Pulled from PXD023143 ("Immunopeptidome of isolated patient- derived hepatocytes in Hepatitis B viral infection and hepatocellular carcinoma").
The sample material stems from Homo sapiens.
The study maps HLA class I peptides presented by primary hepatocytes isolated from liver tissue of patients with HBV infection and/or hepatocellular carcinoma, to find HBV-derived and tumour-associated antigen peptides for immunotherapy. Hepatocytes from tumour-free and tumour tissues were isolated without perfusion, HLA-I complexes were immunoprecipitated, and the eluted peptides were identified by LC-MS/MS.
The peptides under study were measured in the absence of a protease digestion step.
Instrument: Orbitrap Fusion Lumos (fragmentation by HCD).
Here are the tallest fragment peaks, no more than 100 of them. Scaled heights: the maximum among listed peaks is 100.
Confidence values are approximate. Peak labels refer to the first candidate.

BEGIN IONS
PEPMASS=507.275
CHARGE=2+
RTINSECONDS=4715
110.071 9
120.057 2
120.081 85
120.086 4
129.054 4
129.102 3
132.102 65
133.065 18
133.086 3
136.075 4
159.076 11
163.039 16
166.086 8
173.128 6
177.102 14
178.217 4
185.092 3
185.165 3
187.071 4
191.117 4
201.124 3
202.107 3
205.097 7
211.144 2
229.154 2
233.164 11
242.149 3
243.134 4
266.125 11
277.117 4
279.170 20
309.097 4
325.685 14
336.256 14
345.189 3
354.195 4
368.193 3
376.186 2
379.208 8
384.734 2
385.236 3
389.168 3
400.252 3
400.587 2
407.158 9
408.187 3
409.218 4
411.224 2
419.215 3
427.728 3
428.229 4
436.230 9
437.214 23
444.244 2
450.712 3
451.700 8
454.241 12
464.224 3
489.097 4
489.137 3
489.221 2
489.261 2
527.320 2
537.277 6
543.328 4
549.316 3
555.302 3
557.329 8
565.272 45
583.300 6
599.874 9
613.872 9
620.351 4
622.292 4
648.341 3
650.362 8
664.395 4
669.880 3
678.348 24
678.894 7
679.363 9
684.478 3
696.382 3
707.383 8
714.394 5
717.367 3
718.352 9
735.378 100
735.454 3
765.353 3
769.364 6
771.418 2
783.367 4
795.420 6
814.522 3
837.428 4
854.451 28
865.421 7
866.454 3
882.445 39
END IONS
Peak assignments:
| m/z | ion |
|---|---|
| 132.10 | y1 +I |
| 279.17 | y2 +F |
| 714.39 | y6 |
| 187.07 | b2 +DA |
| 437.21 | b4 +IH |
| 565.27 | b5 +Q |
| 735.38 | b7 +LG |
| 368.19 | b7++ |
| 882.45 | b8 +F |
| 717.37 | b7-H2O |
| 718.35 | b7-NH3 |
| 865.42 | b8-NH3 |
| 159.08 | a2 |
| 409.22 | a4 |
| 537.28 | a5 |
| 707.38 | a7 |
| 854.45 | a8 |
| 177.10 | internal-GF-CO |
| 205.10 | internal-GF |
| 242.15 | internal-QL |
| 266.13 | internal-HQ |
| 379.21 | internal-IHQ |
| 436.23 | internal-HQLG |
| 110.07 | immonium H |
| 120.08 | immonium F |
Interpretation: DAIHQLGFI 99%
Monoisotopic mass: 1012.5342 Da | Intensity explained: 58% | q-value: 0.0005 | From protein: Serine/threonine-protein kinase 38-like (STK38L, Q9Y2H1) | Protein positions: 202-210 | Species: Homo sapiens | Neutral mass: 1012.535 Da | Residues whose order the peaks leave open: D1-A2, L6-G7